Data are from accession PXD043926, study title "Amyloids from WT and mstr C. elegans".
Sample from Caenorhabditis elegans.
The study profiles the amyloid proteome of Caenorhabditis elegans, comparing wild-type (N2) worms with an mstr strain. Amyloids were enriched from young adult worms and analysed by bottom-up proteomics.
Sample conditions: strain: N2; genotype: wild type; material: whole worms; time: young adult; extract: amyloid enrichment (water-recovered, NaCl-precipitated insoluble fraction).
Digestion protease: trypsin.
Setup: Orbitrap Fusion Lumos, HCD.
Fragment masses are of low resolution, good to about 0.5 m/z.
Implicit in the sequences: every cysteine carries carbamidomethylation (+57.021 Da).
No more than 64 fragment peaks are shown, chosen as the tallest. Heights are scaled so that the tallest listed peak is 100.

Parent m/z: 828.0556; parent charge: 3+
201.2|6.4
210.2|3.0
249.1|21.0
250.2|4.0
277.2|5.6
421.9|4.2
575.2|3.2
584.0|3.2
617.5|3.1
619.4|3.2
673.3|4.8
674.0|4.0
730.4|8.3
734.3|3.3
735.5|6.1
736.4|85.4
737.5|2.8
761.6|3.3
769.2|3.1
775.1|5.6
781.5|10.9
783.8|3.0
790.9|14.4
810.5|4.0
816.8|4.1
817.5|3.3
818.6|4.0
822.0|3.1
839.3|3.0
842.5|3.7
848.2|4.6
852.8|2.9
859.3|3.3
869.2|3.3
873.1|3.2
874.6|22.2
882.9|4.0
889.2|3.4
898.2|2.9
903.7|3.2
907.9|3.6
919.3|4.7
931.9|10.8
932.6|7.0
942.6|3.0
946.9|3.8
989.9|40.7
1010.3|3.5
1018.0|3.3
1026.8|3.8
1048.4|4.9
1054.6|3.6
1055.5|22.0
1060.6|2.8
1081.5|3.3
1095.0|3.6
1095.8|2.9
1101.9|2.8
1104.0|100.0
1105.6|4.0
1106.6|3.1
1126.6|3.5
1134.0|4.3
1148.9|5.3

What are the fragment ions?
781.5 [y13 2+] | 874.6 [y14 2+ +W] | 931.9 [y15 2+ +D] | 989.9 [y16 2+ +D] | 1104.0 [y18 2+ +PM] | 736.4 [y18 3+] | 277.2 [b2 +IY] | 249.1 [a2]

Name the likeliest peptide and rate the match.
IYPMDDWTDRINNCLTEIGR
Estimated probability: 99%
Alternative assignments: n/a

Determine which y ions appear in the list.
y13, y14, y15, y16 and y18.